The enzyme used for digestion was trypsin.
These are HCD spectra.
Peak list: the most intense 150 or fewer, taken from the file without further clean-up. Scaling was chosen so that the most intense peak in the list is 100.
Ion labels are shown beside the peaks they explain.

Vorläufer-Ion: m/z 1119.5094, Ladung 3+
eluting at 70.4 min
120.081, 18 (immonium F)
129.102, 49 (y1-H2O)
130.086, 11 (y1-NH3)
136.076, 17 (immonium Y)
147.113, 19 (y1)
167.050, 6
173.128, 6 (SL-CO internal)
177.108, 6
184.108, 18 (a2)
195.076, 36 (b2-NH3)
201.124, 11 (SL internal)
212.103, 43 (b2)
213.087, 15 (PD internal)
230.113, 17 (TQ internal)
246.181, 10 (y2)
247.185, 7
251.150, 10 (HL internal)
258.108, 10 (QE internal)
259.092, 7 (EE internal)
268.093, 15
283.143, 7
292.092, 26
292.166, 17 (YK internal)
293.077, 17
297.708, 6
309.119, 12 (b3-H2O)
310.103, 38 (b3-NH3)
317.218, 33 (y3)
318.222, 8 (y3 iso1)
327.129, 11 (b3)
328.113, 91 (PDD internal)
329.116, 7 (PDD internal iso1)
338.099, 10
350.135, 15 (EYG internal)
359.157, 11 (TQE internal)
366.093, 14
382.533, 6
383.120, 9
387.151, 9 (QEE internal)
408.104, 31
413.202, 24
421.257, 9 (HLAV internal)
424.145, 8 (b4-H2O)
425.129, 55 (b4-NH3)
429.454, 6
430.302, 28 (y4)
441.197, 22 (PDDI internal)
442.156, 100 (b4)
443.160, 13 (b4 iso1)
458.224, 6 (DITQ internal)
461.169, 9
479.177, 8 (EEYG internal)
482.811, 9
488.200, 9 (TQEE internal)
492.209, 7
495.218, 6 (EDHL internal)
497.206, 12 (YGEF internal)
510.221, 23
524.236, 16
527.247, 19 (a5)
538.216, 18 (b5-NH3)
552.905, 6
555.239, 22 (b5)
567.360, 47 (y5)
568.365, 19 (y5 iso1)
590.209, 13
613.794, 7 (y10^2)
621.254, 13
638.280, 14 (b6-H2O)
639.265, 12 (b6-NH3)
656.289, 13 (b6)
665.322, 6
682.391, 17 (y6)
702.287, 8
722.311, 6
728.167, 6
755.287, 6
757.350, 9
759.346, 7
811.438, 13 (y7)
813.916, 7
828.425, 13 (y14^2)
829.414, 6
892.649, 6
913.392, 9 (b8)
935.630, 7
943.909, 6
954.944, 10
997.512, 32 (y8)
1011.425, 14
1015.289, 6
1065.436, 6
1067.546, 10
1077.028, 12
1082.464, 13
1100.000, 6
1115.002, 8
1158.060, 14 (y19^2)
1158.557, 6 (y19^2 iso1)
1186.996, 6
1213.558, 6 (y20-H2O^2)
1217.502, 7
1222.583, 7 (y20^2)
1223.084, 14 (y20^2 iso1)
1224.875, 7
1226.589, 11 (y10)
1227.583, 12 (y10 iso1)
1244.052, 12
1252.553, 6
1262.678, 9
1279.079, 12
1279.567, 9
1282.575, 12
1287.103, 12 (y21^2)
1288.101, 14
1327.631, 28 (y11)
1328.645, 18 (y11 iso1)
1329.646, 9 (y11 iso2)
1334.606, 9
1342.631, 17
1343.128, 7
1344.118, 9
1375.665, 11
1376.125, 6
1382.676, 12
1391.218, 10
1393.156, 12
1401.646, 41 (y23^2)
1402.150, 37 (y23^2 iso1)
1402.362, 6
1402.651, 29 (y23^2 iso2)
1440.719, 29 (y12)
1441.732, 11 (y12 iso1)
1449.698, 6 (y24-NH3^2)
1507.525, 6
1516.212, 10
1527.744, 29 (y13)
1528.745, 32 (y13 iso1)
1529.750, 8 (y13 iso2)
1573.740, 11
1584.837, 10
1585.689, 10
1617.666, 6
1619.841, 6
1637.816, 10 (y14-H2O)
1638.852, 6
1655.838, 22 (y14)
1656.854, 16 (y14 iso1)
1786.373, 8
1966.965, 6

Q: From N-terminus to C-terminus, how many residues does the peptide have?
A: It contains 28 residues.

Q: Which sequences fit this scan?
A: NPDDITQEEYGEFYKSLTNDWEDHLAVK
Assignment confidence: 0.99

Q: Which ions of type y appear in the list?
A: y1, y2, y3, y4, y5, y6, y7, y8, y10, y11, y12, y13, y14, y19, y20, y21 and y23.